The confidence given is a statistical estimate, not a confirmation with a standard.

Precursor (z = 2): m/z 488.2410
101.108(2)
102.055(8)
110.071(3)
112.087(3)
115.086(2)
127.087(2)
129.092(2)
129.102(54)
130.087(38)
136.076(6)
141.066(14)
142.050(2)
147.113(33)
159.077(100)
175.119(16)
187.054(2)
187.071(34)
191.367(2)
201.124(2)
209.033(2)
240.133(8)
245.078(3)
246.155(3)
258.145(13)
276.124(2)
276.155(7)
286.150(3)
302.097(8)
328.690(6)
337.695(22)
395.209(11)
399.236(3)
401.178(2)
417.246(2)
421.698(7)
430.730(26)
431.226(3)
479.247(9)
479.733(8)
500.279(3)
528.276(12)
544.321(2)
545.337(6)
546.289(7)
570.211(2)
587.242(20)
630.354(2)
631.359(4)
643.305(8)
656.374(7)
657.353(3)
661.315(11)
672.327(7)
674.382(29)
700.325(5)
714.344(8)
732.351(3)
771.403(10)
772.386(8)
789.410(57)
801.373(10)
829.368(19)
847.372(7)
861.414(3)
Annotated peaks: a2 159.077, y6 789.410, y1-H2O 129.102, y1-NH3 130.087, b2 187.071, y1 147.113, y5 674.382, y7 2+ 430.730, y5 2+ 337.695, b5 587.242, b7 829.368, y2-H2O 258.145, ERIE internal 528.276, y6 2+ 395.209, a7 801.373, y6-H2O 771.403, imm. E 102.055, b3 302.097, precursor-NH3 2+ 479.733, y6-NH3 772.386, y2 276.155, a6 672.327, y5-H2O 656.374, y5-H2O 2+ 328.690, y4 545.337, b6 700.325, DE internal 245.078, ERI internal 399.236, y5-NH3 657.353, ER internal 286.150, imm. R-NH3 112.087, DER internal 401.178, b5-NH3 570.211, imm. K 101.108
Candidate: DADERIEK [0.99]
Precursor mass error: +0.6 ppm
Share of listed intensity explained: 80%
Protein: Dynactin subunit 1 (DCTN1, Q14203)
Precursor neutral mass: 974.467 Da
Residues the ladder does not order: none

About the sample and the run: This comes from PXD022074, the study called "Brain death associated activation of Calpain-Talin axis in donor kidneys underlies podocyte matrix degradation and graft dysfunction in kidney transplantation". Sampled organism(s): Homo sapiens. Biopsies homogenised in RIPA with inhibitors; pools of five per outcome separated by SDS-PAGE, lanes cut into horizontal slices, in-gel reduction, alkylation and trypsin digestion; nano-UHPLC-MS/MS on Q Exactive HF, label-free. Experimental condition: run type: fraction series; material: kidney cortex biopsy, pooled; fraction: gel slice 06. The peptides result from digestion with trypsin. Measured on Q Exactive HF.